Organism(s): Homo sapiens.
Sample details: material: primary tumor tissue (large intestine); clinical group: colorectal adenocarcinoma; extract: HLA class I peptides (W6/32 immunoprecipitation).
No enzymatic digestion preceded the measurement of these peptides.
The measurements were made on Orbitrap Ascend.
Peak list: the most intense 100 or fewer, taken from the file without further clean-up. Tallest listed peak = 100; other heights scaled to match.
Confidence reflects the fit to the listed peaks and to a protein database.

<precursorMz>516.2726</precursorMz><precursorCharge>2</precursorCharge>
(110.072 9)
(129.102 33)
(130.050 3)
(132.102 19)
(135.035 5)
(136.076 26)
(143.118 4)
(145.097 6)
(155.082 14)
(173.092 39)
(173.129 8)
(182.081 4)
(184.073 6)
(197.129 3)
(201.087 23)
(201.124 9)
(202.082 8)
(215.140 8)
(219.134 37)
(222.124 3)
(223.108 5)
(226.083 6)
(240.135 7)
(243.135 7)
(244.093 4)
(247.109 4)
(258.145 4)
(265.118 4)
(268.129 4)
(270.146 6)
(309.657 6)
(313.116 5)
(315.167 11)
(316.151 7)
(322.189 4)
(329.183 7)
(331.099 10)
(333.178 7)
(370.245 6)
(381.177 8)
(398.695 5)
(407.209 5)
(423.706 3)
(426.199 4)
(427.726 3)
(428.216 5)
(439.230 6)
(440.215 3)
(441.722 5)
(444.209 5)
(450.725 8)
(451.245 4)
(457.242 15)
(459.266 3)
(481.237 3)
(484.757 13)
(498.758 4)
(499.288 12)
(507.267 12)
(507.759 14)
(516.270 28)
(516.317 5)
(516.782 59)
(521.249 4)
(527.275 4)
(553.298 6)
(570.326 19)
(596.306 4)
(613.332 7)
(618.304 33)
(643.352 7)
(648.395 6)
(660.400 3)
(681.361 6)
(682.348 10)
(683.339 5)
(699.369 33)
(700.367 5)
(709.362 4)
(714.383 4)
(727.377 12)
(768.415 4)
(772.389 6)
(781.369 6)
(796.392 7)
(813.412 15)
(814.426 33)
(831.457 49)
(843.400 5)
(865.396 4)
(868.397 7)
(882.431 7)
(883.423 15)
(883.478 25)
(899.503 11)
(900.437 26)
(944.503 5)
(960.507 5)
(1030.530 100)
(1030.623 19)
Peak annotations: y1 at 132.10, a2 at 173.09, NS-H2O internal at 184.07, b2 at 201.09, y2-H2O at 201.12, NS internal at 202.08, LE-CO internal at 215.14, y2 at 219.13, EN-H2O internal at 226.08, EK-H2O internal at 240.14, LE internal at 243.14, EN internal at 244.09, EK internal at 258.15, y3-H2O at 315.17, y3-NH3 at 316.15, b3 at 329.18, y3 at 333.18, KQL internal at 370.25, b7-NH3++ at 398.70, b7++ at 407.21, b4-H2O at 439.23, b4-NH3 at 440.22, b8-H2O++ at 441.72, y4-H2O at 444.21, b8++ at 450.73, b4 at 457.24, EKQL internal at 499.29, parent-H2O++ at 507.27, parent-NH3++ at 507.76, parent++ at 516.27, b5-NH3 at 553.30, b5 at 570.33, b6-H2O at 681.36, b6-NH3 at 682.35, b6 at 699.37, b6 13C at 700.37, b7-NH3 at 796.39, b7 at 813.41, y7-NH3 at 814.43, y7 at 831.46, b8-H2O at 882.43, b8-NH3 at 883.42, b8 at 900.44, y8 at 960.51
Candidates, best first:
1) AEKQLENSL (high)
Elemental formula: C43H74N12O17 | Error: +1.1 ppm | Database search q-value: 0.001 | From protein: Threonine--tRNA ligase 1, cytoplasmic (TARS1, P26639) | Position in protein: 515-523 | Taxon: Homo sapiens | Precursor neutral mass: 1030.531 Da